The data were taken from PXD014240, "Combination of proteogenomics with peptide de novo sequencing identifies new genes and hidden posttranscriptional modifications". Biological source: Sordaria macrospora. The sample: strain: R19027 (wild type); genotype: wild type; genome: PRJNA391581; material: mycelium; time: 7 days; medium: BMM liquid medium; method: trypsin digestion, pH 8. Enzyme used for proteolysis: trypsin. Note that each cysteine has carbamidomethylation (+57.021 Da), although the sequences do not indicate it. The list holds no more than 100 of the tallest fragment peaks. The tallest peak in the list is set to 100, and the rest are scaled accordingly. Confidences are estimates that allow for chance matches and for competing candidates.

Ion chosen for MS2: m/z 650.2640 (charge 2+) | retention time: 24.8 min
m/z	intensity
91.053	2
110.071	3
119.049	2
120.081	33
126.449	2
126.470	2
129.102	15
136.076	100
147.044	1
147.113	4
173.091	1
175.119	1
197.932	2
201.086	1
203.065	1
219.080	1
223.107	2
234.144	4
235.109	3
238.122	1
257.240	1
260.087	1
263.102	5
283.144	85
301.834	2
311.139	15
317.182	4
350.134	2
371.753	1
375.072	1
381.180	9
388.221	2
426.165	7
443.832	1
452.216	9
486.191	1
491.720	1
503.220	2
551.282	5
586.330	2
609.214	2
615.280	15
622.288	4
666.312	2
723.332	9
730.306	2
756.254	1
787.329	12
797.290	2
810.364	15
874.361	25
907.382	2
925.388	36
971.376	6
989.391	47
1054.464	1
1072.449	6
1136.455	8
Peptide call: YFDSGDYAM[+15.9949]SK
Estimated probability: 0.99
Modified residues: oxidation on M9; Chemical formula: C57H78N12O21S; Monoisotopic mass: 1298.5125 Da; Share of listed intensity explained: 91%; Protein: mRNA stability protein (SMACR_06285, A0A8S8ZWM3); Species: Sordaria macrospora; Precursor neutral mass: 1298.513 Da; Order not shown by the fragments: none
Peaks accounted for:
immonium F: 120.081
y1-H2O: 129.102
immonium Y: 136.076
y1: 147.113
internal-DS: 203.065
internal-AM[+15.9949]: 219.080
y2: 234.144
internal-YA: 235.109
internal-DSG: 260.087
internal-FD: 263.102
a2: 283.144
b2: 311.139
y3-CH4SO: 317.182
internal-FDS: 350.134
y3: 381.180
y4-CH4SO: 388.221
b3: 426.165
y4: 452.216
y9-H2O²⁺: 486.191
y5-CH4SO: 551.282
y5: 615.280
y6-CH4SO: 666.312
y7-CH4SO: 723.332
y6: 730.306
y7: 787.329
y8-CH4SO: 810.364
y8: 874.361
y9-CH4SO: 925.388
y9-H2O: 971.376
y9: 989.391
y10: 1136.455